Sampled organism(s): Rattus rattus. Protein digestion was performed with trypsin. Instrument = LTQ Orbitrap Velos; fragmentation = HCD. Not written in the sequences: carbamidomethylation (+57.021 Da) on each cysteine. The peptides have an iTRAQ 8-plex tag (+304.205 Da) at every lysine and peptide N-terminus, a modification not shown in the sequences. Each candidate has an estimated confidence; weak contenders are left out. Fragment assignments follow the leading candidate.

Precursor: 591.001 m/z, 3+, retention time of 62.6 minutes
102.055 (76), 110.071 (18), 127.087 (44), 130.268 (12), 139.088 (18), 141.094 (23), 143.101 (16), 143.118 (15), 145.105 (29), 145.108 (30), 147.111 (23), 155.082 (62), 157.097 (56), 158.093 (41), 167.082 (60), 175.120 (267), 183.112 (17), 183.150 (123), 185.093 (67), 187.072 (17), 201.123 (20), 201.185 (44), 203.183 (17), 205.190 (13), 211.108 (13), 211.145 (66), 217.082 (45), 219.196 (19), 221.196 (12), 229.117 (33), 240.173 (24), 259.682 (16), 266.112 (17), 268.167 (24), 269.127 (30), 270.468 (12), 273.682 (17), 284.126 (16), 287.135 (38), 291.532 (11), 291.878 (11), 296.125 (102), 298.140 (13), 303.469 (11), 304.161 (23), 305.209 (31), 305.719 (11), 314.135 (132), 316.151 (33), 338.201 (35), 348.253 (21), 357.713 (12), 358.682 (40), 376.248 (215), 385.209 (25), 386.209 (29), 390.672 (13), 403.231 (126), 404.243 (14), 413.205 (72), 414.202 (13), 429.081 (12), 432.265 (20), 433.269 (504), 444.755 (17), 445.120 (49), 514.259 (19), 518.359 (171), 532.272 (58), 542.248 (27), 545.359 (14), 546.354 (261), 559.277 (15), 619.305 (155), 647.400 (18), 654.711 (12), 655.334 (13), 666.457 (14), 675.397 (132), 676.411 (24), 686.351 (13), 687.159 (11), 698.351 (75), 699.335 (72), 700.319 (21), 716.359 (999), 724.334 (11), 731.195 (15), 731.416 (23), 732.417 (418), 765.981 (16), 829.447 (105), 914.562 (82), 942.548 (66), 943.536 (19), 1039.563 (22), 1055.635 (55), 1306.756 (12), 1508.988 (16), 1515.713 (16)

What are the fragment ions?
102.055: E immonium
127.087: int(GP-CO)
155.082: int(GP)
157.097: int(PS-CO)
158.093: y1-NH3
167.082: int(PS-H2O)
175.120: y1
183.150: int(PL-CO)
185.093: int(PS)
187.072: int(EG)
201.123: int(EV-CO)
211.108: int(EV-H2O)
211.145: int(PL)
217.082: int(SE)
229.117: int(EV)
266.112: int(EGP-H2O)
268.167: int(GPL)
284.126: int(EGP)
287.135: y2-NH3
296.125: int(PSE-H2O)
298.140: int(SEV-H2O)
304.161: y2
305.209: intact tag
314.135: int(PSE)
316.151: int(SEV)
348.253: a1
358.682: y6++
376.248: b1
386.209: y3-NH3
403.231: y3
413.205: int(PSEV)
414.202: int(PSEV) isotope
433.269: b2
514.259: y4-H2O
518.359: a3
532.272: y4
542.248: int(PSEVE)
546.354: b3
619.305: y5
647.400: a4
675.397: b4
676.411: b4 isotope
699.335: y6-NH3
716.359: y6
732.417: b5
914.562: a7
942.548: b7
943.536: b7 isotope
1039.563: y9
1055.635: b8

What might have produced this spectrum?
1. AGIEGPLLPSEVER (99%)

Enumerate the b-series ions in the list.
b1, b2, b3, b4, b5, b7 and b8.

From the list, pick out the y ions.
y1, y2, y3, y4, y5, y6 and y9.

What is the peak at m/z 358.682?
m/z 358.682 is y6++: the last 6 residues (PSEVER), charge 2+.